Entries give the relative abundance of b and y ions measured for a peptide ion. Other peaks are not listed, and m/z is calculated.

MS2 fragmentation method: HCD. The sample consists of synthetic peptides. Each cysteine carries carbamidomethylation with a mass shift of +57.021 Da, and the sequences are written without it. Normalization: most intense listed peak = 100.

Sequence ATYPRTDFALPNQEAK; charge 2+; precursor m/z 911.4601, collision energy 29
> 1675.807: 2 = b15
> 1604.770: 9 = b14
> 1475.728: 3 = b13
> 1347.669: 7 = b12
> 1233.626: 2 = b11
> 1136.573: 100 = b10
> 1023.489: 15 = b9
> 1017.536: 8 = y9
> 952.452: 3 = b8
> 825.418: 3 = y14^2
> 805.384: 15 = b7
> 802.889: 3 = b14^2
> 799.431: 8 = y7
> 743.886: 6 = y13^2
> 738.367: 3 = b13^2
> 686.347: 75 = y6
> 589.309: 2 = b5
> 475.251: 2 = y4
> 347.193: 7 = y3
> 218.150: 21 = y2
> 147.113: 10 = y1

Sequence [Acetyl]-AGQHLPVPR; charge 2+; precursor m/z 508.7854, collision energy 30
> 903.516: 1 = y8
> 745.399: 6 = b7
> 718.436: 22 = y6
> 646.331: 2 = b6
> 581.377: 35 = y5
> 549.278: 29 = b5
> 468.293: 100 = y4
> 452.262: 13 = y8^2
> 436.194: 45 = b4
> 423.751: 2 = y7^2
> 371.240: 3 = y3
> 359.722: 22 = y6^2
> 299.135: 3 = b3
> 272.172: 15 = y2
> 175.119: 5 = y1
> 171.076: 2 = b2

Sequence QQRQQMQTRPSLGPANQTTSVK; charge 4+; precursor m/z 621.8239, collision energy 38
> 1029.489: 2 = b8
> 945.500: 3 = y9
> 928.442: 4 = b7
> 911.460: 11 = b16^2
> 908.473: 3 = y17^2
> 854.439: 12 = b15^2
> 848.447: 14 = y8
> 842.952: 4 = y16^2
> 818.920: 3 = b14^2
> 800.383: 3 = b6
> 778.923: 5 = y15^2
> 777.410: 23 = y7
> 770.394: 100 = b13^2
> 741.883: 4 = b12^2
> 728.399: 18 = y14^2
> 685.341: 13 = b11^2
> 669.343: 7 = b5
> 663.367: 12 = y6
> 593.299: 8 = b9^2
> 541.284: 10 = b4
> 535.309: 23 = y5
> 513.932: 3 = b13^3
> 473.254: 4 = y9^2
> 434.261: 19 = y4
> 413.226: 5 = b3
> 333.213: 17 = y3
> 271.146: 3 = b4^2
> 246.181: 14 = y2
> 147.113: 29 = y1

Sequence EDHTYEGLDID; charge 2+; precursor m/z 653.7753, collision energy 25
> 1060.422: 100 = b9
> 945.395: 14 = b8
> 832.311: 8 = b7
> 775.289: 9 = b6
> 646.247: 3 = b5
> 587.257: 3 = b10^2
> 530.715: 27 = b9^2
> 483.183: 2 = b4
> 473.201: 2 = b8^2
> 362.156: 3 = y3
> 247.129: 18 = y2
> 134.045: 3 = y1